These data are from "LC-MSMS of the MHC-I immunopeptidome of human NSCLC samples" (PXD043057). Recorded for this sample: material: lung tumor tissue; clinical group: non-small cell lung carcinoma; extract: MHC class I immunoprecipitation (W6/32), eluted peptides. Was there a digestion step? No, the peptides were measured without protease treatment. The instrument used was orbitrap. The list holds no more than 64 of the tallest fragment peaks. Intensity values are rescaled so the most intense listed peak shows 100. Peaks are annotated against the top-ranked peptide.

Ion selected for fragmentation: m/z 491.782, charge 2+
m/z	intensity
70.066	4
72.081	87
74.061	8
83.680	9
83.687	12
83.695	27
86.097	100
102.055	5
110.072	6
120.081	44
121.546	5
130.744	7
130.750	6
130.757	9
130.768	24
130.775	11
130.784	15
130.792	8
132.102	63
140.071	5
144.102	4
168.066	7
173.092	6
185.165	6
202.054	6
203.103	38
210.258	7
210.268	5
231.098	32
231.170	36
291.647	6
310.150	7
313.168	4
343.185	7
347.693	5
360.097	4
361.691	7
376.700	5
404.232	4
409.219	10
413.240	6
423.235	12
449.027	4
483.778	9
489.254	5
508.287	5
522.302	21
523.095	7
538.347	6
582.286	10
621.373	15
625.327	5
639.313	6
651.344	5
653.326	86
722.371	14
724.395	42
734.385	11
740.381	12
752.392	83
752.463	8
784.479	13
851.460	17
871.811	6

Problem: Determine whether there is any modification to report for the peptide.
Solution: Modifications to report: none.

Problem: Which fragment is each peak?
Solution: 72.08 [imm V] | 74.06 [a1] | 86.10 [imm L/I] | 102.06 [imm E] | 110.07 [imm H] | 132.10 [y1] | 203.10 [a2] | 231.10 [b2] | 231.17 [y2] | 291.65 [b5^2+] | 310.15 [int THA] | 376.70 [b7^2+] | 409.22 [int THAV] | 423.24 [int ITHA] | 582.29 [b5] | 621.37 [y6-18] | 625.33 [a6] | 653.33 [b6] | 724.40 [a7] | 734.39 [b7-18] | 752.39 [b7] | 752.46 [y7] | 851.46 [b8]

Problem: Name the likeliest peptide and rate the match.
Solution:
* TEITHAVVI - firm

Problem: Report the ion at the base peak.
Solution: The peak at m/z 86.097 belongs to imm L/I, i.e. the immonium ion of leucine or isoleucine.

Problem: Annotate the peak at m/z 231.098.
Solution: m/z 231.098 is b2: the first 2 residues (TE), charge 1+.